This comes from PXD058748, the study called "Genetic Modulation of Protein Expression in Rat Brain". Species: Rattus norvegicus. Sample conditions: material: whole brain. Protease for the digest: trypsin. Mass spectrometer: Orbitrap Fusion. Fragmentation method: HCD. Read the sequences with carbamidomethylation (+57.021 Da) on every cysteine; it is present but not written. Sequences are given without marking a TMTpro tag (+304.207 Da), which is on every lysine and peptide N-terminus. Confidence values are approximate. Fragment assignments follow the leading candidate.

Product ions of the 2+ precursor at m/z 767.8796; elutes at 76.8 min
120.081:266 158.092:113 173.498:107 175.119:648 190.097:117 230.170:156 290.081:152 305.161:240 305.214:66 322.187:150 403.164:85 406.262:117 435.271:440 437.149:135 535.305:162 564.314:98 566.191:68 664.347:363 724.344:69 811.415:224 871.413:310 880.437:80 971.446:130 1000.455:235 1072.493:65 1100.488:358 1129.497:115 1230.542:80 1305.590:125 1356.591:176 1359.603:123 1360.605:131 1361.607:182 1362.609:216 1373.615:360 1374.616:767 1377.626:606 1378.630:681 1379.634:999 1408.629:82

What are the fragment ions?
ion	m/z
y(1)	175.119
y(2)	322.187
y(3)	435.271
y(4)	564.314
y(5)	724.344
y(6)	871.413
y(7)	1000.455
y(8)	1129.497
b(1)	406.262
b(2)	535.305
b(3)	664.347
b(4)	811.415
b(5)	971.446
b(6)	1100.488
y(1)-NH3	158.092
y(2)-NH3	305.161
a(6)	1072.493
CE internal	290.081
CEI internal	403.164
EFC internal	437.149
EEFC internal	566.191
imm. F	120.081
intact tag	305.214

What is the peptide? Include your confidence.
1. TEEFCEIFR, 0.99

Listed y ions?
y1, y2, y3, y4, y5, y6, y7 and y8.

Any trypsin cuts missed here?
None were missed.

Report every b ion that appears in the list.
b1, b2, b3, b4, b5 and b6.